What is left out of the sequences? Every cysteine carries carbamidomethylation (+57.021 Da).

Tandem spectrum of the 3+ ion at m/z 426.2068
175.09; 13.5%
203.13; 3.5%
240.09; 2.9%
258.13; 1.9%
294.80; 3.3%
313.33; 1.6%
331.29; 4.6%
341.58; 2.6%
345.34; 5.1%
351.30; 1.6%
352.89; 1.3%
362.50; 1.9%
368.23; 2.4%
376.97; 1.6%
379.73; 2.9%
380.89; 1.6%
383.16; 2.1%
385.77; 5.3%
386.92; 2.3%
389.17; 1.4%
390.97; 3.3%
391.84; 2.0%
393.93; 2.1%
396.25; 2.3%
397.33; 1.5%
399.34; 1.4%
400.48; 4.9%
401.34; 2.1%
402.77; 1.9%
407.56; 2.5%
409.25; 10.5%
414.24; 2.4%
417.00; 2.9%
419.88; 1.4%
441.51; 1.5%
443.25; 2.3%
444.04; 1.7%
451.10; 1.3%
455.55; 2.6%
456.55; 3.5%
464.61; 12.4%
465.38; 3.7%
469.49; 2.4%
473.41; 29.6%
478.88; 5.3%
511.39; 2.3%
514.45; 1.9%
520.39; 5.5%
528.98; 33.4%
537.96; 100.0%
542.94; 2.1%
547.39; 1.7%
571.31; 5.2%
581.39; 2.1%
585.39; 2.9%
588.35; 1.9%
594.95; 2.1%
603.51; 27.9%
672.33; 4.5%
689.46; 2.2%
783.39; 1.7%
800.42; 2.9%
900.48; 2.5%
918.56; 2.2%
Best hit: AMEQQTGAERR
Est. probability: 99%
Modifications: none
Formula: C49H85N19O19S
Monoisotopic mass: 1275.5990 Da
Backbone bonds with an ion: 4 of 10
Precursor neutral mass: 1275.599 Da
Order not fixed by the main ion series: Q4-E9
Peak annotations:
175.09 → y1 or a2
203.13 → b2
331.29 → y2
409.25 → y7²⁺ or b8²⁺
464.61 → y8-H2O²⁺ or b9-H2O²⁺
473.41 → y8²⁺
528.98 → y9-H2O²⁺
537.96 → y9²⁺
603.51 → y10²⁺

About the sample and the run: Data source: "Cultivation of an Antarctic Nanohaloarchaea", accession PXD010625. The sample: run type: fraction series; organism: Candidatus Nanohaloarchaeum antarcticus with Halorubrum lacusprofundi (enrichment co-culture); material: cells (whole cell protein extract); extract: SDS-PAGE gel slice, in-gel trypsin digest; fraction: gel slice 52-95 kDa. The peptides come from proteins digested with trypsin. Instrument of acquisition: Orbitrap Fusion Lumos. Fragment m/z values are accurate only to about 0.5.